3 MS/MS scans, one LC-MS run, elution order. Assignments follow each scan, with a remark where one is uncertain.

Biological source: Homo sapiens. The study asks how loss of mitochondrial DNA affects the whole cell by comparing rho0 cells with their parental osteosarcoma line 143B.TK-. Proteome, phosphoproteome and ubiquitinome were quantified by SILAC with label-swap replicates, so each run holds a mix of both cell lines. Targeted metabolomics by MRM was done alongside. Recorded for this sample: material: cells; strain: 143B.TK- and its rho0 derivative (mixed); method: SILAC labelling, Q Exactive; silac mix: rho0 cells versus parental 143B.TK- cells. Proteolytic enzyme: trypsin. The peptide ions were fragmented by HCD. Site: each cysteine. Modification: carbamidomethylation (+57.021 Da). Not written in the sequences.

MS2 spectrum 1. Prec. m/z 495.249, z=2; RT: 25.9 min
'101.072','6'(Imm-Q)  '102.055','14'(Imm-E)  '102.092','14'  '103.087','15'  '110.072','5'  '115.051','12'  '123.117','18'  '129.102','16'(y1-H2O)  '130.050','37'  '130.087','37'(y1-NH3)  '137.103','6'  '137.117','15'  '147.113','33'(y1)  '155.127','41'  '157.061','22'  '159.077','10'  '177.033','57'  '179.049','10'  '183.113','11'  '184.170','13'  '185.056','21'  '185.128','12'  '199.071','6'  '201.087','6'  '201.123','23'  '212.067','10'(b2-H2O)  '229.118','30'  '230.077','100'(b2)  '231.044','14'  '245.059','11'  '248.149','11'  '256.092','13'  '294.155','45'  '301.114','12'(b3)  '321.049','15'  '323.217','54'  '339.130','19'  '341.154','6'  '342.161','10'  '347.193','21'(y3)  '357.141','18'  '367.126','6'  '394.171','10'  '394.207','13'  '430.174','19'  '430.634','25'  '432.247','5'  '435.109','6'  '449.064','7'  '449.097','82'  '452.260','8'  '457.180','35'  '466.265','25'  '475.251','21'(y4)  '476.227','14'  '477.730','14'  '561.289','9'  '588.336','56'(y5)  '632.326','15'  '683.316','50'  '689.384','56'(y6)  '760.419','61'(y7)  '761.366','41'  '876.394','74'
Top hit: NN(+0.98)ATLQAEK
Posterior probability: 65%
Other candidates: N(+0.98)NATLQAEK (confidence 30%)
Same sequence; the site is what is uncertain.

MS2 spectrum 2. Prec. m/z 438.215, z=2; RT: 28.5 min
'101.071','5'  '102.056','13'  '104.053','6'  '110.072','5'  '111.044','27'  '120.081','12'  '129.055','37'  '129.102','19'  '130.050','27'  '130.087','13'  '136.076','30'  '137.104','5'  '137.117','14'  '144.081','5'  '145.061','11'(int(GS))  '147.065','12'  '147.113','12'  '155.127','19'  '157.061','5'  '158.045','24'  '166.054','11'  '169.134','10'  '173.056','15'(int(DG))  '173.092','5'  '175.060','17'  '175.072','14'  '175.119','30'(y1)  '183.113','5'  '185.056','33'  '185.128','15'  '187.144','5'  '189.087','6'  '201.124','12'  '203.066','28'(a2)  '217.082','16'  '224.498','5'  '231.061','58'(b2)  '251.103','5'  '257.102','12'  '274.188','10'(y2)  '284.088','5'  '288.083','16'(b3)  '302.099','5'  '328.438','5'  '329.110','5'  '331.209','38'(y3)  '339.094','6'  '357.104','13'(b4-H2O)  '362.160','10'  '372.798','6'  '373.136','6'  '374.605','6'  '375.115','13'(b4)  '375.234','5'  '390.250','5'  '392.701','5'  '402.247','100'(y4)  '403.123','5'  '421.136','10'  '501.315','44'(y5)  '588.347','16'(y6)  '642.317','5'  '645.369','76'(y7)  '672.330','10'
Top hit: N(+0.98)DGSVAGVR
Posterior probability: 99%
PTMs: deamidation on N1
Molecular formula: C34H58N12O15

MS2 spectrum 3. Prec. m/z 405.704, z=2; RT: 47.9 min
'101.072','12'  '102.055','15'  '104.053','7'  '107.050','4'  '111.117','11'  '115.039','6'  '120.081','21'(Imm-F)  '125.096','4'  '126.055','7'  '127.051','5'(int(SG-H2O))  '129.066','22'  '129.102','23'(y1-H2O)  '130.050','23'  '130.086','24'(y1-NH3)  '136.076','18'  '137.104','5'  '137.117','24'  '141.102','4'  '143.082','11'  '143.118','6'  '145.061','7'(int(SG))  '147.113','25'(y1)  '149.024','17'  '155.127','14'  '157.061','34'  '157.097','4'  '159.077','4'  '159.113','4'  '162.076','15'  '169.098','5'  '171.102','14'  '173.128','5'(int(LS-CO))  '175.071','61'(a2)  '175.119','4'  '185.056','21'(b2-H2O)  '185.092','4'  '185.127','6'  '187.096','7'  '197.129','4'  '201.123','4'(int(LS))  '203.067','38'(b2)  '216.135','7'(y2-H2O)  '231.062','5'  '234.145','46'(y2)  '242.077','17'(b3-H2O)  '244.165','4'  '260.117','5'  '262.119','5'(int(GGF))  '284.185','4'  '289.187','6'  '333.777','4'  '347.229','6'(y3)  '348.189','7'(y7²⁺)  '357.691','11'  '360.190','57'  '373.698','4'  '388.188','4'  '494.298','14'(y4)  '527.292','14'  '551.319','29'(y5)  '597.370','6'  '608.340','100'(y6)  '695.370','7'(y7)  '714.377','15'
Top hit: N(+0.98)SGGFLSK
Posterior probability: 99%
PTMs: deamidation on N1
Molecular formula: C35H55N9O13